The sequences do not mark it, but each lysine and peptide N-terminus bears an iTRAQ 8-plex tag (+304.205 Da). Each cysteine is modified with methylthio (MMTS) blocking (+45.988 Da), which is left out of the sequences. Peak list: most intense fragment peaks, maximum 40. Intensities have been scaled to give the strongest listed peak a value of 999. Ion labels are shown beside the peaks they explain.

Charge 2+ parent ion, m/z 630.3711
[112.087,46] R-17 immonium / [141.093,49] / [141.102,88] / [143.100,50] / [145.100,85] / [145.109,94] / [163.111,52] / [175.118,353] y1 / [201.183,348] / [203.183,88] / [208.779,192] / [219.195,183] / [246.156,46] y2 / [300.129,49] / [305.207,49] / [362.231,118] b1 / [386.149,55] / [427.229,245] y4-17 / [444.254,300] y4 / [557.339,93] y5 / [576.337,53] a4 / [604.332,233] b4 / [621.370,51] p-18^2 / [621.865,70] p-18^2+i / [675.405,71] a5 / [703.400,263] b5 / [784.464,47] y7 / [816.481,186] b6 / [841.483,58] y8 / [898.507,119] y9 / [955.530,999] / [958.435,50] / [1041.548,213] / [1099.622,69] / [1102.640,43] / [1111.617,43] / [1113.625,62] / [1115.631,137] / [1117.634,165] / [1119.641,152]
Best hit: GGGQVIPTAR (confidence 99%)
PTMs: only the fixed ones | Chemical formula: C47[13C]7H94N17[15N]O16 | Calculated mass: 1258.7300 Da | Share of listed intensity explained: 42% | Bond coverage: 8 of 9 | Order not fixed by the main ion series: P7-T8

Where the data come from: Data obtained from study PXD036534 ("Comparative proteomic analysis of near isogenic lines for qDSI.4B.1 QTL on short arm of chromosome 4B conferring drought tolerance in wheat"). The sample is from Triticum aestivum. Experimental condition: strain: near-isogenic line pair qDSI.4B.1-8; material: flag leaf; time: 7 days after anthesis; fraction: 8. Digestion was done with trypsin. Instrument | Q Exactive HF.